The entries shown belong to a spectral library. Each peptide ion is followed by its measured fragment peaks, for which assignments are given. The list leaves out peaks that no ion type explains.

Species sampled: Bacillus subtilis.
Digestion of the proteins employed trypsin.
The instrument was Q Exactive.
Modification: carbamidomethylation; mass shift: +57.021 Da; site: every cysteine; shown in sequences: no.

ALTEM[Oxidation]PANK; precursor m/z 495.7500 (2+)
102.055, 13 "E immonium"
129.102, 31 "y1-H2O"
130.086, 14 "y1-NH3"
147.113, 23 "y1"
157.134, 100 "a2"
169.097, 4 "int. PA"
185.128, 40 "b2"
187.144, 4 "int. LT-CO"
197.128, 3 "int. LT-H2O"
215.138, 5 "int. LT"
244.126, 3 "y2-NH3"
261.156, 13 "y2"
268.168, 4 "b3-H2O"
283.143, 4 "int. PAN"
286.177, 4 "b3"
403.689, 4 "y7++"
429.247, 47 "y4"
486.748, 18 "p-H2O++"
512.281, 11 "y5-CH4SO"
576.281, 15 "y5"
806.377, 50 "y7"
Conf.: firm, 99%

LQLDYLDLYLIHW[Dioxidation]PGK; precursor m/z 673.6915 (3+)
101.071, 3 "Q immonium"
110.072, 5 "H immonium"
129.102, 5 "y1-H2O"
130.086, 6 "y1-NH3"
136.075, 57 "Y immonium"
147.113, 7 "y1"
187.109, 3 "y2-NH3"
201.123, 4 "int. LD-CO"
204.133, 15 "y2"
214.154, 11 "a2"
225.122, 32 "b2-NH3"
229.116, 15 "int. LD"
242.148, 73 "b2"
279.096, 6 "int. DY"
283.174, 3 "y3-H2O"
301.185, 100 "y3"
469.216, 20 "int. IHW[Dioxidation]"
501.243, 11 "y4-H2O"
519.258, 5 "y4"
656.309, 13 "y5"
693.877, 6 "y11++"
769.403, 5 "y6"
882.483, 11 "y7"
889.462, 13 "y14++"
1045.541, 14 "y8"
1158.631, 4 "y9"
1273.646, 13 "y10"
Conf.: good, 90%

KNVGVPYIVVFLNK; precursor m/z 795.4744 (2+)
120.081, 18 "F immonium"
129.102, 73 "y1-H2O"
130.086, 8 "y1-NH3"
136.075, 19 "Y immonium"
147.113, 20 "y1"
186.123, 4 "int. NV-CO"
214.119, 12 "int. NV"
226.117, 17 "b2-NH3"
243.145, 19 "b2"
244.129, 6 "y2-NH3"
261.124, 5 "int. PY"
261.156, 34 "y2"
271.137, 19 "int. NVG"
314.216, 7 "a3"
324.201, 10 "b3-H2O"
325.189, 8 "b3-NH3"
342.211, 26 "b3"
370.205, 13 "int. NVGV"
374.245, 11 "y3"
382.205, 4 "b4-NH3"
399.233, 15 "b4"
436.256, 3 "b8++"
470.309, 25 "a5"
473.274, 17 "int. VPYI"
480.293, 8 "b5-H2O"
481.275, 19 "b5-NH3"
485.792, 8 "b9++"
498.298, 63 "b5"
521.309, 26 "y4"
546.819, 6 "y9++"
572.340, 21 "int. PYIVV"
620.376, 19 "y5"
758.408, 6 "b7"
786.966, 9 "p-NH3++"
871.496, 4 "b8"
970.565, 13 "b9"
1069.626, 11 "b10"
1075.613, 6 "y9-NH3"
1092.652, 100 "y9"
1191.720, 6 "y10"
1216.690, 7 "b11"
1248.711, 18 "y11"
1329.807, 4 "b12"
1347.789, 10 "y12"
1461.845, 9 "y13"
Conf.: firm, 99%

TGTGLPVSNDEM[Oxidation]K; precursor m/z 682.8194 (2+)
129.102, 14 "y1-H2O"
147.113, 4 "y1"
159.076, 11 "b2"
242.113, 3 "b3-H2O"
260.122, 4 "b3"
272.161, 4 "int. TGL"
294.146, 4 "y2"
299.133, 19 "b4-H2O"
317.143, 12 "b4"
329.181, 4 "int. GTGL"
402.232, 28 "a5"
412.216, 22 "b5-H2O"
430.228, 15 "b5"
468.208, 14 "y8++"
513.228, 2 "int. PVSND"
538.214, 4 "y4"
642.266, 5 "int. PVSNDE"
652.262, 4 "y5"
675.286, 8 "y6-CH4SO"
739.286, 17 "y6"
838.357, 4 "y7"
871.404, 46 "y8-CH4SO"
917.407, 5 "y8-H2O"
918.383, 4 "y8-NH3"
935.411, 100 "y8"
1105.504, 6 "y10"
Conf.: firm, 99%

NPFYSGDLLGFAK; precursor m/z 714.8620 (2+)
120.081, 100 "F immonium"
129.102, 21 "y1-H2O"
130.086, 13 "y1-NH3"
136.075, 36 "Y immonium"
147.113, 21 "y1"
184.106, 19 "a2"
195.075, 23 "b2-NH3"
200.139, 4 "y2-H2O"
201.123, 6 "y2-NH3"
212.103, 39 "b2"
217.133, 29 "int. PF-CO"
218.148, 20 "y2"
245.127, 32 "int. PF"
260.086, 5 "int. SGD"
341.157, 24 "b3-H2O"
342.144, 40 "b3-NH3"
359.169, 37 "b3"
365.215, 7 "y3"
373.168, 3 "int. SGDL"
408.188, 4 "int. PFY"
422.238, 39 "y4"
535.322, 12 "y5"
648.406, 15 "y6"
657.842, 11 "y12++"
706.352, 6 "p-NH3++"
907.476, 94 "y9"
1070.551, 82 "y10"
1217.634, 25 "y11"
Conf.: firm, 99%